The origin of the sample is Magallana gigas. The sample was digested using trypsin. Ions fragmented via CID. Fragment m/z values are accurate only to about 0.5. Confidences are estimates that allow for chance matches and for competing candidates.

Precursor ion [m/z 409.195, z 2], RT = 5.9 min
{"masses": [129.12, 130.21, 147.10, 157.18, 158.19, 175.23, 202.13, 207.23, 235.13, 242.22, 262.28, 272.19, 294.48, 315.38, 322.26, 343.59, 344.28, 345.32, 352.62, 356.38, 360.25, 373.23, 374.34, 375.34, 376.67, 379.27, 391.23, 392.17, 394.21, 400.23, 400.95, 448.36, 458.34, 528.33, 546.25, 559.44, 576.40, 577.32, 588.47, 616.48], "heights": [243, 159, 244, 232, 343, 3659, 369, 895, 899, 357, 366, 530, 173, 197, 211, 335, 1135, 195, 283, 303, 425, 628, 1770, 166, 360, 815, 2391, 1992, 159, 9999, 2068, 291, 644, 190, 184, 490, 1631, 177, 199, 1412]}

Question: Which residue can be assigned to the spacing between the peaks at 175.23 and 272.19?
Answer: The gap amounts to 96.96; the matching residue is proline (P) at residue mass 97.05.

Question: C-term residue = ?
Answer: R, arginine.

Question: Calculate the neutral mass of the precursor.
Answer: M = (m/z − 1.00728) × 2 = 816.375 Da.

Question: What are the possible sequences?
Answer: NSGTGEPR
Confidence: 99%
Lower-ranked matches: none in contention

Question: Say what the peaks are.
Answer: 157.18 y1-H2O | 158.19 y1-NH3 | 175.23 y1 | 202.13 b2 | 242.22 b3-NH3 | 272.19 y2 | 360.25 b4 | 400.23 parent-H2O++ | 458.34 y4 | 559.44 y5 | 616.48 y6

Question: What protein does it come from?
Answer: SHSP domain-containing protein (A0A8W8IZC7), residues 177 to 184; the same sequence is also encoded elsewhere (other genes: 4).

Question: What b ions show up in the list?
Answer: b2 and b4.